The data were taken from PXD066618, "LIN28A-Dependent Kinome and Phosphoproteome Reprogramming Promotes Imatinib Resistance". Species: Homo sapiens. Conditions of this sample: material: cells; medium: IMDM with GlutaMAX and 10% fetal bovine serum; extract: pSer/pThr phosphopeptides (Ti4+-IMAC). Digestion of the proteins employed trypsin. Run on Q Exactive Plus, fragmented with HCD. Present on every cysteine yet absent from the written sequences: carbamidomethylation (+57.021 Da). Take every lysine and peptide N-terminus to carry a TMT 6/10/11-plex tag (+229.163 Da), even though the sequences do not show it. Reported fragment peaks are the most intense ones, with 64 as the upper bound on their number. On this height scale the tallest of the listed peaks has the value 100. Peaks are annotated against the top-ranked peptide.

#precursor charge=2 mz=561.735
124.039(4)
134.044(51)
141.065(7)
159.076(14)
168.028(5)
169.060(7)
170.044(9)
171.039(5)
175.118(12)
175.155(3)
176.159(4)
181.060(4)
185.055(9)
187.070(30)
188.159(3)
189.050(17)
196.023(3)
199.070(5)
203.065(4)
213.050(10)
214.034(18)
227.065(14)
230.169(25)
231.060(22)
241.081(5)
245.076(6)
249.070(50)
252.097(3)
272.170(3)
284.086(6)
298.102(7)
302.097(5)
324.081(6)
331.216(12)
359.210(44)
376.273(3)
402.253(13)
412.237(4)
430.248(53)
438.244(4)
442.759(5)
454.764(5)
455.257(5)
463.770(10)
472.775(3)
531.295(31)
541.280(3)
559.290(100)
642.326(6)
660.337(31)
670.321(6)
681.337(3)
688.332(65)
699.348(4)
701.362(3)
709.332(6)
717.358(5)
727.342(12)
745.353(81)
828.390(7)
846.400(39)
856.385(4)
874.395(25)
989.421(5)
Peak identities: 134.044 y1 +D | 249.070 y2 +D | 359.210 b1 +E | 430.248 b2 +A | 559.290 b3 +E | 688.332 b4 +E | 745.353 b5 +G | 874.395 b6 +E | 989.421 b7 +D | 231.060 y2-H2O | 412.237 b2-H2O | 541.280 b3-H2O | 670.321 b4-H2O | 727.342 b5-H2O | 856.385 b6-H2O | 331.216 a1 | 402.253 a2 | 531.295 a3 | 660.337 a4 | 717.358 a5 | 846.400 a6 | 159.076 int(EG-CO) | 169.060 int(EG-H2O) | 187.070 int(EG) | 227.065 int(ED-H2O) | 245.076 int(ED) | 284.086 int(GED-H2O) | 302.097 int(GED) | 230.169 intact tag
Rank 1: EAEEGEDD - 99%
Molecular formula: C41[13C]4H68N9[15N]O23 | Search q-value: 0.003 | Observed mass: 1121.455 Da | Termini: one end was not made by the enzyme